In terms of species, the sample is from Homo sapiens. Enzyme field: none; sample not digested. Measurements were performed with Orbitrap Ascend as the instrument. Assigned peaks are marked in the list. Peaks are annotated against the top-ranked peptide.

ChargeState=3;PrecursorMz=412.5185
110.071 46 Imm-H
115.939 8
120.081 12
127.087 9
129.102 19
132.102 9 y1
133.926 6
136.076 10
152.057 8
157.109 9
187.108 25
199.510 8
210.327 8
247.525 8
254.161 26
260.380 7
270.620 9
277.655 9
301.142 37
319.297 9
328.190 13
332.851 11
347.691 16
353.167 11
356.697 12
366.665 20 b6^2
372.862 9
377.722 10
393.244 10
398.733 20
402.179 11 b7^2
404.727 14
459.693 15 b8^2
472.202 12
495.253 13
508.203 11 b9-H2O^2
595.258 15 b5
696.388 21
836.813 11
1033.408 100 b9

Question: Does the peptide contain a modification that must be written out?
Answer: None.

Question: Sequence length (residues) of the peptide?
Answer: 11 residues in total.

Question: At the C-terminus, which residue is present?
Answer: Leucine or isoleucine, symbol L/I.

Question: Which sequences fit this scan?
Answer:
- REHGDHADDAL [99%]

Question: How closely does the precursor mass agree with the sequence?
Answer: Compared with the calculated m/z (412.5182), the error amounts to +0.8 ppm.

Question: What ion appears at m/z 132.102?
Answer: The peak at m/z 132.102 is y1: the last residue (L), charge 1+.